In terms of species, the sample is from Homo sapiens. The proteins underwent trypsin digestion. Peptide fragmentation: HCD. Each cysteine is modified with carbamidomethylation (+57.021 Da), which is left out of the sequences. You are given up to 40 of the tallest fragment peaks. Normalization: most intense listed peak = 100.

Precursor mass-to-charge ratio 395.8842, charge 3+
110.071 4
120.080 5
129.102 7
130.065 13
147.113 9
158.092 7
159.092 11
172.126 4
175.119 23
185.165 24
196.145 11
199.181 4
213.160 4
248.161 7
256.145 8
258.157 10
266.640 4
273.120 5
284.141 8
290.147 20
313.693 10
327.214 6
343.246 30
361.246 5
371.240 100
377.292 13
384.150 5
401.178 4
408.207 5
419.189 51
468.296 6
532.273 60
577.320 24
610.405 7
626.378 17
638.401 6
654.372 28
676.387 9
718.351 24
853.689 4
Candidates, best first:
#1 RTIPWLEDR, 0.70
#2 RTIPWLEN[Deamidated]R, 0.20
Peak labels under the best match:
110.071 4 ?
120.080 5 ?
129.102 7 ?
130.065 13 ?
147.113 9 ?
158.092 7 y1-NH3
159.092 11 immonium W
172.126 4 ?
175.119 23 y1
185.165 24 ?
196.145 11 ?
199.181 4 ?
213.160 4 ?
248.161 7 ?
256.145 8 int. PW-CO
258.157 10 b2
266.640 4 y4++
273.120 5 y2-NH3
284.141 8 int. PW
290.147 20 y2
313.693 10 ?
327.214 6 ?
343.246 30 a3
361.246 5 ?
371.240 100 b3
377.292 13 ?
384.150 5 ?
401.178 4 y3-H2O
408.207 5 y6++
419.189 51 y3
468.296 6 b4
532.273 60 y4
577.320 24 ?
610.405 7 ?
626.378 17 a5
638.401 6 ?
654.372 28 b5
676.387 9 ?
718.351 24 y5
853.689 4 ?